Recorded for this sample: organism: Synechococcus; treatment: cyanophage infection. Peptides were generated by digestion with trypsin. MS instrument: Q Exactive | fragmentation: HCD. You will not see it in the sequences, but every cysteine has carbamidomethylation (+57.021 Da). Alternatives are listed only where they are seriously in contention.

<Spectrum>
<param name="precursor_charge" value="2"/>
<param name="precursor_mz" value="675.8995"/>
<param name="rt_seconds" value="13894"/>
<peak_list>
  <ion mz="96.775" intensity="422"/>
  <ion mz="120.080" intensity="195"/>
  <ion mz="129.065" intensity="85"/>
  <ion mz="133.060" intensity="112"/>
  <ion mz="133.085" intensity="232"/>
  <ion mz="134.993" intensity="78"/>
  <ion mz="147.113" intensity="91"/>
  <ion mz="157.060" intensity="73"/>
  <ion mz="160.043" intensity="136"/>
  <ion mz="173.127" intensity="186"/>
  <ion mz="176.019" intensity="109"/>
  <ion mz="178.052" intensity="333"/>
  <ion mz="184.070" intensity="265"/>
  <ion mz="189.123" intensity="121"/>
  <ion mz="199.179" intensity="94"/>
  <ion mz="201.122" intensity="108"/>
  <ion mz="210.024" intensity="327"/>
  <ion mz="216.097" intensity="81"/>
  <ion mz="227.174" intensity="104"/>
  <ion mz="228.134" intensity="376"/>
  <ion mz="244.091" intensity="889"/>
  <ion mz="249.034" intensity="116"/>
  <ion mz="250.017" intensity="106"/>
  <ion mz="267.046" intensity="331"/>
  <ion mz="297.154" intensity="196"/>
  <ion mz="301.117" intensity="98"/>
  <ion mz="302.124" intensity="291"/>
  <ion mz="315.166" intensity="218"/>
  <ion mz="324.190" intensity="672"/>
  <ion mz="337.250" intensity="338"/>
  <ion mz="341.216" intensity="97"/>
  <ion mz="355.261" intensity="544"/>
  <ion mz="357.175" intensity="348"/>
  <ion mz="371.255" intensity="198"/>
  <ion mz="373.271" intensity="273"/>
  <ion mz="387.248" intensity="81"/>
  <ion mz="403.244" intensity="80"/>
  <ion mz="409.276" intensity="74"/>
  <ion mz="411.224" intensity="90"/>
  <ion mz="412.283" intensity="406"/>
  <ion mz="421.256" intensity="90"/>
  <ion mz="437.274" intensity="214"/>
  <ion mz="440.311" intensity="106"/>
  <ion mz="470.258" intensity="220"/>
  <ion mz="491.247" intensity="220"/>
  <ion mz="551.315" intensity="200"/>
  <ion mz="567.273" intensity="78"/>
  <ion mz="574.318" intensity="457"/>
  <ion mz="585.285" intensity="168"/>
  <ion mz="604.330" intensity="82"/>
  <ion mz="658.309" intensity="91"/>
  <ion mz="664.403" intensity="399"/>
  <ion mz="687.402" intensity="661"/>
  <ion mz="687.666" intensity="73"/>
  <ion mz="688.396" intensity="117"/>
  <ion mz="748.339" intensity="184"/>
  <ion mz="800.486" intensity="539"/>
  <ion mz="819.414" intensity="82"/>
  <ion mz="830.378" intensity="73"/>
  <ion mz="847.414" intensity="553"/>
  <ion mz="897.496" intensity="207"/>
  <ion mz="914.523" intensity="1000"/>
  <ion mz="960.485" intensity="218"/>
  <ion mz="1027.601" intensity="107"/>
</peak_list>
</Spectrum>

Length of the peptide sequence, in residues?
Its length is 12 residues.

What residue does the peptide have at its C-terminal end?
K, lysine.

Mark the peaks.
y8 914.523 | b3 324.190 | y6 687.402 | y7 800.486 | y5 574.318 | b6 664.403 | internal LEN 357.175 | internal NLLE 470.258 | b4 437.274 | y8-NH3 897.496 | b5 551.315 | y9 1027.601 | internal LLN 341.216 | y1 147.113 | a4 409.276

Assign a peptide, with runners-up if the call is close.
1. (pyro)-QVLLNLLENALK [99%]

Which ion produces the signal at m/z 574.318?
The annotation at m/z 574.318 is y5, which stands for the last 5 residues (ENALK), charge 1+.

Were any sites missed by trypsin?
Count: 0.